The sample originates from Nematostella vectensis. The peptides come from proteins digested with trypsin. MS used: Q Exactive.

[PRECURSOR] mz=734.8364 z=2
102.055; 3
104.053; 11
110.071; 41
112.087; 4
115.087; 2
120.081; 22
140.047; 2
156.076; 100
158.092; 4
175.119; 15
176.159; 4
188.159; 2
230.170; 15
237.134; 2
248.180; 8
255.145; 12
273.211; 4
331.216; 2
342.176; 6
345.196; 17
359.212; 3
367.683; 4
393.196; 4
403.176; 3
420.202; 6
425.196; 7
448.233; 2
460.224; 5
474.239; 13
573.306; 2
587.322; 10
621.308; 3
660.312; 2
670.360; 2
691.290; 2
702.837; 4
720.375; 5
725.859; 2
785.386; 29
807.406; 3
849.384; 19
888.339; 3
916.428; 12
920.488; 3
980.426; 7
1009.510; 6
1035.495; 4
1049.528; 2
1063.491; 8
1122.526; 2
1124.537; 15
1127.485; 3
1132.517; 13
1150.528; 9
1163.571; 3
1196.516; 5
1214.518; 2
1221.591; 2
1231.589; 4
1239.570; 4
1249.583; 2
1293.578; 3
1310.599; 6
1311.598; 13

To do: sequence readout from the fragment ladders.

The precursor sits at m/z 734.8364 with charge 2+, so the neutral mass is 1467.658 Da.

y ions, from the C-terminus, starting at water plus a proton (19.018):
y1 156.076: +137.058 = H
y2 255.145: +99.069 = V
y3 342.176: +87.031 = S
Spacing between the final y ion and MH+: 1126.49 = a gap that this step does not resolve

The b ions, taken from the N-terminus, build up from a proton (1.007):
b1 359.212: +358.205 = E with the terminal +229.16
b2 474.239: +115.027 = D
b3 587.322: +113.083 = L/I
b5 849.384: +262.062 = a gap, perhaps D + M(+15.99), or M + M
b6 980.426: +131.042 = M
b7 1127.485: +147.059 = F
b8 1214.518: +87.033 = S
Gap from the last b ion to MH+ - H2O: 236.14 = a gap, perhaps H + V

Combined: [TMT6plex]-EDL[262.062]MFSVH. These steps give only the mass of each gap. Any L could be I.

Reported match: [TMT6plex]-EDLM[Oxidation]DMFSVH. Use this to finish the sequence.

262.062 = M[Oxidation]D (calculated 262.062)
Its calculated mass is 1467.658 Da, and the precursor gives 1467.658.

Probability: 0.99
Fragment assignments: E immonium at 102.055, M immonium at 104.053, H immonium at 110.071, F immonium at 120.081, y1 at 156.076, intact tag at 230.170, y2-H2O at 237.134, y2 at 255.145, a1 at 331.216, y3 at 342.176, b1 at 359.212, b2 at 474.239, b3 at 587.322, b4-CH4SO at 670.360, precursor-CH4SO²⁺ at 702.837, b5-CH4SO at 785.386, b5 at 849.384, b6-CH4SO at 916.428, b6 at 980.426, b7-CH4SO at 1063.491, b7 at 1127.485, b8-CH4SO at 1150.528, b8-H2O at 1196.516, b8 at 1214.518